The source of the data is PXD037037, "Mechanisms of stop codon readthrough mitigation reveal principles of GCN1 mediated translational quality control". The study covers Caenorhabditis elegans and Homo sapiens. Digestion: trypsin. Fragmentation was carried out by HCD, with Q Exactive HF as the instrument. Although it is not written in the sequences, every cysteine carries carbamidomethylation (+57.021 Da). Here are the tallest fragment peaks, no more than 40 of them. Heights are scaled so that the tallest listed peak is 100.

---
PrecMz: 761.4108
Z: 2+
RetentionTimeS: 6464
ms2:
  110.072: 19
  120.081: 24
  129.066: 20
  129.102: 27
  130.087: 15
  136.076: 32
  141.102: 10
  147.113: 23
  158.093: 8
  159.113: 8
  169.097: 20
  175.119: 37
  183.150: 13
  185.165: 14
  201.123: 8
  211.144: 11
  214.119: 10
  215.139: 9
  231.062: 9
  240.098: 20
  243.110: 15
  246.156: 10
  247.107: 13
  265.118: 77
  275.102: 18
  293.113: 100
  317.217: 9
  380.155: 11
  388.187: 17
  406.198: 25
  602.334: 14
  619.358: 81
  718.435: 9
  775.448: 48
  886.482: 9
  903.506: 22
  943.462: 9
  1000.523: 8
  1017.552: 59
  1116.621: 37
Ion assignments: 175.119 (y1) | 246.156 (y2) | 619.358 (y5) | 775.448 (y7) | 903.506 (y8) | 1017.552 (y9) | 1116.621 (y10) | 293.113 (b2) | 406.198 (b3) | 158.093 (y1-NH3) | 602.334 (y5-NH3) | 886.482 (y8-NH3) | 275.102 (b2-H2O) | 388.187 (b3-H2O) | 265.118 (a2) | 183.150 (int. PL-CO) | 211.144 (int. PL) | 214.119 (int. VN) | 243.110 (int. NQ) | 136.076 (immonium Y)
Call: EYIVNQGVPLYAR, probability 99%
PTMs: none
Elemental formula: C70H108N18O20
Calculated mass: 1520.7987 Da
Mass error: +5.5 ppm
From protein: Kynurenine 3-monooxygenase (kmo-1, Q21795)
Taxon: Caenorhabditis elegans
Observed mass: 1520.807 Da